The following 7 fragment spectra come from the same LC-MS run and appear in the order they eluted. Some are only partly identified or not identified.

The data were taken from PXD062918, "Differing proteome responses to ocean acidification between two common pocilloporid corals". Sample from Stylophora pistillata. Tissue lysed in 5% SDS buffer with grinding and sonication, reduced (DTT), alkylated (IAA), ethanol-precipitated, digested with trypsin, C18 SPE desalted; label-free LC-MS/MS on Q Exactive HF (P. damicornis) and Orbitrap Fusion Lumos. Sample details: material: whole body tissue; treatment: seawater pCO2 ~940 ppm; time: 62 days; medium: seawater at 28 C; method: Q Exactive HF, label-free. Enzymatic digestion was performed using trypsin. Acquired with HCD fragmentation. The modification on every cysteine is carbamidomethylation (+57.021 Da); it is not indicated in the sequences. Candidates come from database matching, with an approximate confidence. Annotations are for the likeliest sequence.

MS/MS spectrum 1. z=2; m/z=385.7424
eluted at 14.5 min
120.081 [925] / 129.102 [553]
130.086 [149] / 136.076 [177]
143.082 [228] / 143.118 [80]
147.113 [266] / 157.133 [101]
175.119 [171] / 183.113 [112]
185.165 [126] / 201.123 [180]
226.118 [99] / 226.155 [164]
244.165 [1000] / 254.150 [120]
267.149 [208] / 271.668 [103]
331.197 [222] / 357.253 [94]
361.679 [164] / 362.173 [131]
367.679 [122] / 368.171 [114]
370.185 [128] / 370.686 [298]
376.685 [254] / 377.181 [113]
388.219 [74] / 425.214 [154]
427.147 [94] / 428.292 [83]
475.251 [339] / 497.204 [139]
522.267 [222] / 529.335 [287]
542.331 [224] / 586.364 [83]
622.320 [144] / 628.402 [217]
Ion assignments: 129.102 y1-H2O, 130.086 y1-NH3, 143.082 b2, 147.113 y1, 226.155 y2-H2O, 244.165 y2, 357.253 y3, 428.292 y4, 529.335 y5, 628.402 y6
Sequences that fit:
1. AAVTAIPK, 0.95

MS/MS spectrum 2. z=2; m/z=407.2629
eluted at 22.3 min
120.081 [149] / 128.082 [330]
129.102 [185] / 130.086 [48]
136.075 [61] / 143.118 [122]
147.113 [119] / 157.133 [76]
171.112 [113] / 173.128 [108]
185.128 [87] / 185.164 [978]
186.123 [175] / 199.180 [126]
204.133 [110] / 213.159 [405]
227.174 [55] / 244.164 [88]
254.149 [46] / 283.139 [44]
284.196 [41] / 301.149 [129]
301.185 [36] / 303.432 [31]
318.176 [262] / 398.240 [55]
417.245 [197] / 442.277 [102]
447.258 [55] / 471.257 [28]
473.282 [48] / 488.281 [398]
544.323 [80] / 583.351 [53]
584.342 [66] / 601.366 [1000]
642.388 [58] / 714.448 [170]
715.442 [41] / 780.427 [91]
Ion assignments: 129.102 y1-H2O, 130.086 y1-NH3, 143.118 internal-AV-CO, 147.113 y1, 157.133 internal-LA-CO, 171.112 internal-AV, 185.128 internal-LA, 185.164 a2, 186.123 y2-H2O, 199.180 internal-LL-CO, 204.133 y2, 213.159 b2, 227.174 internal-LL, 284.196 internal-LAV, 301.149 y3-NH3, 301.185 y6(2+), 318.176 y3, 398.240 internal-LAVN, 417.245 y4, 471.257 y5-NH3, 488.281 y5, 584.342 y6-NH3, 601.366 y6, 714.448 y7
Sequences that fit:
1. VLLAVNGK, 0.99

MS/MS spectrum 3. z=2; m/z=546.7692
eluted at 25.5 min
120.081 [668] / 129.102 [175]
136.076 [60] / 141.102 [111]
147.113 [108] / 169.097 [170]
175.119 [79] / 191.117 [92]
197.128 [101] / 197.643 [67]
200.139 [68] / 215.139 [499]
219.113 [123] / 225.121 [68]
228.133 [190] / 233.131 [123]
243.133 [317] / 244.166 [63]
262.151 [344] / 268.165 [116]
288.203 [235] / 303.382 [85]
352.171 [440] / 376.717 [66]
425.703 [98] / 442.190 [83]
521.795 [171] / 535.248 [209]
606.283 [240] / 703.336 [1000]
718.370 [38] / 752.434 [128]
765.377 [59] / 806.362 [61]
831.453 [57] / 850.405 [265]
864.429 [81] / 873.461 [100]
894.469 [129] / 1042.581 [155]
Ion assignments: 120.081 imm(F), 141.102 internal-PA-CO, 169.097 internal-PA, 175.119 y1, 215.139 a2, 225.121 b2-H2O, 243.133 b2, 262.151 y2, 352.171 y7(2+), 425.703 y8(2+), 442.190 internal-PAGTD, 535.248 y5, 606.283 y6, 703.336 y7, 850.405 y8
Sequences that fit:
1. EIFPAGTDSR, 0.95

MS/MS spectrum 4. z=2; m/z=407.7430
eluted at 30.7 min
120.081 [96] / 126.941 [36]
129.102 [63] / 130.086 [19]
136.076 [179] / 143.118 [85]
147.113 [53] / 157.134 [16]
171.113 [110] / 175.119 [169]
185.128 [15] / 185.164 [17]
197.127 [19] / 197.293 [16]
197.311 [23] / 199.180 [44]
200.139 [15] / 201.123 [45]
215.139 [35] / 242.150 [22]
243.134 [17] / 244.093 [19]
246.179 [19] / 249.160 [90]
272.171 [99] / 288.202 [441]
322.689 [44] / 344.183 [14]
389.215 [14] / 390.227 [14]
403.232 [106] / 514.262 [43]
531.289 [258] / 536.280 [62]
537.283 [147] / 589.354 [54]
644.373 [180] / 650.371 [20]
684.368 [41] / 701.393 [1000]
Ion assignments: 143.118 a2, 171.113 b2, 175.119 y1, 242.150 internal-LQ, 244.093 internal-QD, 288.202 y2, 322.689 y5(2+), 403.232 y3, 514.262 y4-NH3, 531.289 y4, 644.373 y5, 684.368 y6-NH3, 701.393 y6
Sequences that fit:
1. IGLQDLR, 0.95

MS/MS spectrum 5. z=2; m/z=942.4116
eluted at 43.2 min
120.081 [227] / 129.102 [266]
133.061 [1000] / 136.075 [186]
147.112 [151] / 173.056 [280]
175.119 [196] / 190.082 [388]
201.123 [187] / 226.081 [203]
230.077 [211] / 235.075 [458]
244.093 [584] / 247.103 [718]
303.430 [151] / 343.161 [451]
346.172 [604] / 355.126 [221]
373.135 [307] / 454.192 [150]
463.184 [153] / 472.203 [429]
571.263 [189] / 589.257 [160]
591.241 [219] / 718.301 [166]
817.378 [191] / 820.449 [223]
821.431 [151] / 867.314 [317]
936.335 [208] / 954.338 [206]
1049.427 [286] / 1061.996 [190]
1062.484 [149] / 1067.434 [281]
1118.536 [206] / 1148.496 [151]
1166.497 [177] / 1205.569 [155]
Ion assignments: no ion series assigned
Sequences that fit: unassigned

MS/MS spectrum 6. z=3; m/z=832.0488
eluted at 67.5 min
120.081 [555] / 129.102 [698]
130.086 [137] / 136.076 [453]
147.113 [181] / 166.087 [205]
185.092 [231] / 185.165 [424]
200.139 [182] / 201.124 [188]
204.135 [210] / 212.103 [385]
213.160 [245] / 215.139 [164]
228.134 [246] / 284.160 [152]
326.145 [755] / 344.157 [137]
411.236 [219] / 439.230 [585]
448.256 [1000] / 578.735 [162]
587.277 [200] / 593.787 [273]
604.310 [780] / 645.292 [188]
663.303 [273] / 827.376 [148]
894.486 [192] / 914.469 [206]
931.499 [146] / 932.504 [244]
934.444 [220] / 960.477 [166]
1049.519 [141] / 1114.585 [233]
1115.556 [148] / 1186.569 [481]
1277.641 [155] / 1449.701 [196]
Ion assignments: no ion series assigned
Sequences that fit: unknown

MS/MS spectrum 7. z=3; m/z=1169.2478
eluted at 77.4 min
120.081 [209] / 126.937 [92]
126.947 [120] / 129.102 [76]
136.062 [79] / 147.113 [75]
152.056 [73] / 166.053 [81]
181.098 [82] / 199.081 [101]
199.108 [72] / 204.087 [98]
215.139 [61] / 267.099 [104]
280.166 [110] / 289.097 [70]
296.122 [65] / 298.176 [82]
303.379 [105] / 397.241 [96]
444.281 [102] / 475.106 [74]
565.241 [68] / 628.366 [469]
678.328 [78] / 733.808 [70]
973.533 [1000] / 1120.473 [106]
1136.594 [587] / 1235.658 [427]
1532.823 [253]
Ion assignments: no ion series assigned
Sequences that fit: no peptide assigned